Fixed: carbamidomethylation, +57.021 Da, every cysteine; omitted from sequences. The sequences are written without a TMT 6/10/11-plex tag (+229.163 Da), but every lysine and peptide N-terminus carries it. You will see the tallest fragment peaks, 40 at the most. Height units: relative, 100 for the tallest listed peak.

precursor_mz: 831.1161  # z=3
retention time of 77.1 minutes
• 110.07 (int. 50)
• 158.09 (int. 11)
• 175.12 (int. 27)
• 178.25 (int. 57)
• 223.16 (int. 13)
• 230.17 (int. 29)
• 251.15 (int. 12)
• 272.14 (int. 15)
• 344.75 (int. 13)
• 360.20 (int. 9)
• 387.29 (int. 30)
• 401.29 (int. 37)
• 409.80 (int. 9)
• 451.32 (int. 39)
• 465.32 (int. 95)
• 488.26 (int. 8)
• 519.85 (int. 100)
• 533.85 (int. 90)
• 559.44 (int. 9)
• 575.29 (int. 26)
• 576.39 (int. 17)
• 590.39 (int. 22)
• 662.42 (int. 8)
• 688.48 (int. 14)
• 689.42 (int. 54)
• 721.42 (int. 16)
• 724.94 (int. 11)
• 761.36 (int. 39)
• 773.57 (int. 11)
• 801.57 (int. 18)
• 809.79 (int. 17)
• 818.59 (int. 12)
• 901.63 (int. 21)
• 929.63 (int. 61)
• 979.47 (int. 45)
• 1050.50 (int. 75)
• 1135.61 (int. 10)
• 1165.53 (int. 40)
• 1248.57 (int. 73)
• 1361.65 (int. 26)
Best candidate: KTLQHLM(+15.99)DAFAGESQANR
Estimated probability: 99%
Chemical formula: C101[13C]8H177N29[15N]2O33S
Calculated mass: 2490.3055 Da
Matched intensity: 73%
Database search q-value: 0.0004
Protein match: Rubrerythrin (Dhaf_2295, B8FT92)
Protein positions: 5-22
Observed mass: 2490.326 Da
Ions assigned: 465.32 b4^2, 533.85 b5^2, 1050.50 y10, 1248.57 y12-CH4SO, 929.63 b4, 110.07 immonium H, 979.47 y9, 1165.53 y11, 761.36 y7, 401.29 b3^2, 230.17 intact tag, 175.12 y1, 575.29 y5, 1361.65 y13-CH4SO, 590.39 b6^2, 901.63 a4, 801.57 b3, 809.79 precursor-CH4SO^3, 721.42 b8^2, 272.14 y2-NH3, 688.48 b2, 223.16 internal-HL-CO, 344.75 b2^2, 251.15 internal-HL, 773.57 a3, 158.09 y1-NH3, 360.20 y3, 559.44 a1, 488.26 y4

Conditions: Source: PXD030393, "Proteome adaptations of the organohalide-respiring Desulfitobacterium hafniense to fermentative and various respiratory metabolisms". The sample comes from Desulfitobacterium hafniense DCB-2. The sample: strain: DCB-2; material: cells; extract: OFF-Gel peptide fraction; fraction: 09. The protein sample was treated with trypsin for digestion. The spectra come from Orbitrap Fusion Lumos, and fragmentation was by HCD.